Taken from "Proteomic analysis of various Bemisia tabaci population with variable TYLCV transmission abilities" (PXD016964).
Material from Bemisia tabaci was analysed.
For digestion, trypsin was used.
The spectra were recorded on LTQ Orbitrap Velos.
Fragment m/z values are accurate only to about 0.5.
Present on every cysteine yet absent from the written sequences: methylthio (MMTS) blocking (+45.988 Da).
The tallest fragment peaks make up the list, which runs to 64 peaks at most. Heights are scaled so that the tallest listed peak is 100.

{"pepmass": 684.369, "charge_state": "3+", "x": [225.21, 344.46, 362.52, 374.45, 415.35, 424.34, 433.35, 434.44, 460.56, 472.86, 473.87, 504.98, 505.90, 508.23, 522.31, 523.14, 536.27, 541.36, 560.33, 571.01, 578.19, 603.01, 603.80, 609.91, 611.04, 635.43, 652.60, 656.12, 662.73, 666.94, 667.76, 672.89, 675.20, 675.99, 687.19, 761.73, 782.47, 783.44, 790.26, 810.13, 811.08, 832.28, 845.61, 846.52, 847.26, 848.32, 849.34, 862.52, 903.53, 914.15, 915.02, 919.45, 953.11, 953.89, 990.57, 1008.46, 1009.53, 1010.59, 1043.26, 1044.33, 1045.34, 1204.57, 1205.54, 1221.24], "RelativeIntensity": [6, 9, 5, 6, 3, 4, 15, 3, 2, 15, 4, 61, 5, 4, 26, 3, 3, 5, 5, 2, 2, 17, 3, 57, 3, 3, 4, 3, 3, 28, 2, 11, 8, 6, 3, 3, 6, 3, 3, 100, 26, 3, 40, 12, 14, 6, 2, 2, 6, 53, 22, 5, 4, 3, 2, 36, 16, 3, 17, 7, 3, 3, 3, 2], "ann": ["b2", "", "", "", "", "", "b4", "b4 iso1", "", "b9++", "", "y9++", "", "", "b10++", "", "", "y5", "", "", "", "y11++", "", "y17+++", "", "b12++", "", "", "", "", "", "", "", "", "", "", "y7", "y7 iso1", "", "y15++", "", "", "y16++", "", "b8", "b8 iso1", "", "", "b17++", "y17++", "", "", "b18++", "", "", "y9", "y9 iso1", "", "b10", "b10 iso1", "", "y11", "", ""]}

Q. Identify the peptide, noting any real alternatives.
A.
1) SHHAPCPAPVPEIKPVVVK [0.99]